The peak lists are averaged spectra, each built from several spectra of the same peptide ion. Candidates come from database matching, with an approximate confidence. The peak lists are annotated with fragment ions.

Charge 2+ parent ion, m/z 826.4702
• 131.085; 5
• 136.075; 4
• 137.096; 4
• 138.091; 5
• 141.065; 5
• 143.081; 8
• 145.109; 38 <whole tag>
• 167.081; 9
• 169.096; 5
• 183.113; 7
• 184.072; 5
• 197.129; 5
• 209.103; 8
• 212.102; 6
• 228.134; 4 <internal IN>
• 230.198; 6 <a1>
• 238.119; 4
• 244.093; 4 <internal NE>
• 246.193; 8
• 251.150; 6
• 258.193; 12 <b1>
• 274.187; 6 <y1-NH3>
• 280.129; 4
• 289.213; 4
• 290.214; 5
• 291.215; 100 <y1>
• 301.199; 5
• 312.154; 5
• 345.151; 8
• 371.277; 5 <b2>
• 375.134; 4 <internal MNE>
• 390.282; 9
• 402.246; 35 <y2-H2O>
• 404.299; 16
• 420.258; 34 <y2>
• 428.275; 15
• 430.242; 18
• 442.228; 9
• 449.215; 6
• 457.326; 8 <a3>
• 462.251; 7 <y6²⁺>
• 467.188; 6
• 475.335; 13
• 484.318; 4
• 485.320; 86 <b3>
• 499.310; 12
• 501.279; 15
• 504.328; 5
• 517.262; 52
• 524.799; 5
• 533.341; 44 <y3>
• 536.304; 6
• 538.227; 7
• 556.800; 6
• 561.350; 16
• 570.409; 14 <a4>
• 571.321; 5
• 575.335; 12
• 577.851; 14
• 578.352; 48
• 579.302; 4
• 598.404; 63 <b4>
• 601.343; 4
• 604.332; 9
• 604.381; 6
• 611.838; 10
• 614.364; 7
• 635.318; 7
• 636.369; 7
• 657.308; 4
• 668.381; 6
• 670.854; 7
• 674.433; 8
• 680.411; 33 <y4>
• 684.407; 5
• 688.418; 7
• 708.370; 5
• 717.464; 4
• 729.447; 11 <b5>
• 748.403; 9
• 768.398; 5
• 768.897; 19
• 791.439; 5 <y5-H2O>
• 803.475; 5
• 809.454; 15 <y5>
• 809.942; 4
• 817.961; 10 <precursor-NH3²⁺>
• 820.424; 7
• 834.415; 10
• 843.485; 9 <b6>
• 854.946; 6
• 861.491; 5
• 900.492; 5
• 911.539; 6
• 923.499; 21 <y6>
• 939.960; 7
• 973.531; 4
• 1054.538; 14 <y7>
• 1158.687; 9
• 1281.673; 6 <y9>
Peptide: [+144.1021]-IINLMNEFLEK[+144.1021]
Probability: 99%
Calculated monoisotopic mass: 1650.9258 Da
Matched intensity: 49%
Bond coverage: 10 of 10
Source protein: Queuine tRNA-ribosyltransferase-like protein (PF14_0322, Q8ILC2)
Residues: 161-171
Taxon: Plasmodium falciparum

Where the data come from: The specimen is from Plasmodium falciparum. Fragment ions were generated by HCD.